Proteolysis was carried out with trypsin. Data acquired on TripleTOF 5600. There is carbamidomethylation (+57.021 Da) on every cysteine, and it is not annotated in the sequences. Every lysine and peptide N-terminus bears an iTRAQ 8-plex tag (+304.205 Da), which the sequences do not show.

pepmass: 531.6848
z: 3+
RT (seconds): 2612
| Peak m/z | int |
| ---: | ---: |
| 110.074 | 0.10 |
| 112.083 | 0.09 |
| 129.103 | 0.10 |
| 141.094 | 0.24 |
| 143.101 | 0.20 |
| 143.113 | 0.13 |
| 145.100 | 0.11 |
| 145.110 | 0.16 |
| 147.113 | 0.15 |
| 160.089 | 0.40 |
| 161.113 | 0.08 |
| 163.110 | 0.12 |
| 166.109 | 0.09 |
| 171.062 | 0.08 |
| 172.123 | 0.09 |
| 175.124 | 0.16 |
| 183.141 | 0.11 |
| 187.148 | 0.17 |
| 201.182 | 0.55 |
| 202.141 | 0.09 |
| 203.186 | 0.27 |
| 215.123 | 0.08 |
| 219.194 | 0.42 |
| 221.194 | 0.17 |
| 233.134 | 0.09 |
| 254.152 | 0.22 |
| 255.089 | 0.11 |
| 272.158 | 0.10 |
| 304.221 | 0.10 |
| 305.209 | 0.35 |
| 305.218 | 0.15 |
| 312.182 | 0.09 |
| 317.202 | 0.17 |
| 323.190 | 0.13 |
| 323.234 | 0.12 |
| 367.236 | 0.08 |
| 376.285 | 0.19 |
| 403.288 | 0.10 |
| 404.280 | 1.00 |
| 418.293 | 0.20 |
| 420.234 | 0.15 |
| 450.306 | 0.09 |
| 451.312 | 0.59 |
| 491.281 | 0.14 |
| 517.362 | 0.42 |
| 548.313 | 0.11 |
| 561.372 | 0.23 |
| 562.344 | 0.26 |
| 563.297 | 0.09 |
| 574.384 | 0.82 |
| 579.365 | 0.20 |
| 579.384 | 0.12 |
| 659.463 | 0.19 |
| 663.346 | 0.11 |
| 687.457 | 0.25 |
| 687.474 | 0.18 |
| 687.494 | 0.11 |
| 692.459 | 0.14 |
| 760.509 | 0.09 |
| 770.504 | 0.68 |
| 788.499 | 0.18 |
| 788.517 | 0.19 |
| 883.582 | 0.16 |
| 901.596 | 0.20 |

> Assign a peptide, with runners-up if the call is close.
VLGLTLLQK
Confidence: 99%

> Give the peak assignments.
mz,ion
451.312,y_1
579.384,y_2
692.459,y_3
404.280,b_1
517.362,b_2
574.384,b_3
687.474,b_4
788.517,b_5
901.596,b_6
562.344,y_2-NH3
770.504,b_5-H2O
883.582,b_6-H2O
376.285,a_1
272.158,int(GLT)

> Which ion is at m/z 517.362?
For m/z 517.362, the assignment is b_2: the first 2 residues (VL), charge 1+.

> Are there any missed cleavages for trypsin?
No missed sites.

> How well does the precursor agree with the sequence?
Taking 531.6902 as the calculated m/z, the error equals -10.1 ppm.